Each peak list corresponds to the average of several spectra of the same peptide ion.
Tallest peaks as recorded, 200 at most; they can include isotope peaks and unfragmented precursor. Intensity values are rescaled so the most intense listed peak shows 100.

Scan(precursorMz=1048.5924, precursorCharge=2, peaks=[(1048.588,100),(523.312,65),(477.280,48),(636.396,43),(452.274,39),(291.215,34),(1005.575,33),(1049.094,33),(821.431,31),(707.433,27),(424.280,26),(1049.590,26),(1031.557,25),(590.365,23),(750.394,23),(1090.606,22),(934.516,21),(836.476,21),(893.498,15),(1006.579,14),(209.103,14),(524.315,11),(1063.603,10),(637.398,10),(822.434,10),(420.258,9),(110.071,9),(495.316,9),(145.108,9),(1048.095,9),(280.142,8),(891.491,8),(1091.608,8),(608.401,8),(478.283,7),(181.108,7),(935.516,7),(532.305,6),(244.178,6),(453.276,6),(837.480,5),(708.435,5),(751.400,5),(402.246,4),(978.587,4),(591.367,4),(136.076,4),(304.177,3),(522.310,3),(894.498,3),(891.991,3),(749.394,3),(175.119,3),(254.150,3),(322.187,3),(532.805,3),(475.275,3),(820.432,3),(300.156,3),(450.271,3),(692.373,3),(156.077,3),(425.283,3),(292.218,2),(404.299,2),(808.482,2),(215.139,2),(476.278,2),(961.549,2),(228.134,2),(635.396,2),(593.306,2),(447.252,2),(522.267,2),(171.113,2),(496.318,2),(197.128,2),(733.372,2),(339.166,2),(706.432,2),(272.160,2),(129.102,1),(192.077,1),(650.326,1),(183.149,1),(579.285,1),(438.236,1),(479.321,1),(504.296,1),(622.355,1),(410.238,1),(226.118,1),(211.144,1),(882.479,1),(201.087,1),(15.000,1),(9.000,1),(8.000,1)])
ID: [iTRAQ4plex]-VAHALAEGLGVIAC[Carbamidomethyl]IGEK[iTRAQ4plex]
Confidence: 0.99
Lower-ranked matches: none found
Elemental formula: C87[13C]6H158N24[15N]2O26S | Calculated mass: 2095.1703 Da | Backbone bonds with an ion: 17 of 17
Matched peaks: 110.071: imm(H) | 145.108: tag ion | 171.113: internal GL | 181.108: internal AH-CO | 201.087: internal AE | 209.103: internal AH | 228.134: internal GLG | 244.178: b1 | 280.142: internal AHA | 291.215: y1 | 292.218: y1 M+1 | 300.156: internal EGL | 322.187: internal HAL | 402.246: y2-H2O | 420.258: y2 | 424.280: a3 | 425.283: a3 M+1 | 452.274: b3 | 453.276: b3 M+1 | 477.280: y3 | 478.283: y3 M+1 | 495.316: a4 | 496.318: a4 M+1 | 523.312: b4 | 524.315: b4 M+1 | 532.305: b10++ | 532.805: b10++ M+1 | 590.365: y4 | 591.367: y4 M+1 | 608.401: a5 | 636.396: b5 | 637.398: b5 M+1 | 707.433: b6 | 708.435: b6 M+1 | 733.372: y5-NH3 | 750.394: y5 | 751.400: y5 M+1 | 808.482: a7 | 821.431: y6 | 822.434: y6 M+1 | 836.476: b7 | 837.480: b7 M+1 | 882.479: y16-H2O++ | 891.491: y16++ | 891.991: y16++ M+1 | 893.498: b8 | 894.498: b8 M+1 | 934.516: y7 | 935.516: y7 M+1 | 1048.588: prec++ | 1049.094: prec++ M+1 | 1049.590: prec++ M+2 | 1063.603: b10 | 1090.606: y9 | 1091.608: y9 M+1

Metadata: Material from Plasmodium falciparum was analysed. The spectra were recorded with HCD fragmentation.